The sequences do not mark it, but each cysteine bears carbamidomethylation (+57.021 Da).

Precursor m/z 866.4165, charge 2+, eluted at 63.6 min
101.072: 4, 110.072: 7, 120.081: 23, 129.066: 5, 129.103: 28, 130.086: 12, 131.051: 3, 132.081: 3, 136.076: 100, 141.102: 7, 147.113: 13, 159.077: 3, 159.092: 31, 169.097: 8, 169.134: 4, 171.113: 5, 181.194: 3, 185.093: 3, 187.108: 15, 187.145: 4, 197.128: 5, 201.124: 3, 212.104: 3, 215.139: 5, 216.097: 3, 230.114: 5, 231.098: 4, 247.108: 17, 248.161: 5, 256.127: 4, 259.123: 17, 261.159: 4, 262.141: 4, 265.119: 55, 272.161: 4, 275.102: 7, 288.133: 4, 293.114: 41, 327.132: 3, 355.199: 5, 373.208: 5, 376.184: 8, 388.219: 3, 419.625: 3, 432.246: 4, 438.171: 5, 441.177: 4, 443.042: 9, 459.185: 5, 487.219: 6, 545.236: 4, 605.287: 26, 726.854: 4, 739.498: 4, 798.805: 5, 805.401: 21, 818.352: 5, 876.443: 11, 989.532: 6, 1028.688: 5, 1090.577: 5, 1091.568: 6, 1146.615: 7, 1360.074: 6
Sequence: EYYWTIASITQNDK 0.99
PTMs: none
Error: +1.9 ppm
Share of listed intensity explained: 67%
Bond coverage: 9 of 13
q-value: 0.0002
Source protein: FecR domain-containing protein (FUT82_09700, A0A0B7GVK9)
Neutral mass: 1730.818 Da
Order not fixed by the main ion series: E1-Y2, Y3-W4, S8-I9, T10-Q11
Fragment annotation: 101.072: imm Q; 129.103: y1-H2O; 130.086: y1-NH3; 136.076: imm Y; 147.113: y1; 159.077: int. AS; 159.092: imm W; 187.145: int. TI-CO; 197.128: int. TI-H2O; 201.124: int. SI; 212.104: int. TQ-H2O; 215.139: int. TI; 230.114: int. TQ; 262.141: y2; 265.119: a2; 272.161: int. IAS; 275.102: b2-H2O; 288.133: int. WT; 293.114: b2; 327.132: int. YY; 373.208: int. TIAS; 376.184: y3; 438.171: b3-H2O; 459.185: int. TQND; 487.219: y4-NH3; 605.287: y5; 805.401: y7; 876.443: y8; 989.532: y9; 1090.577: y10

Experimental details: Recorded for this sample: material: cell pellet. The enzyme used for digestion was trypsin. Measurements were performed with Q Exactive as the instrument.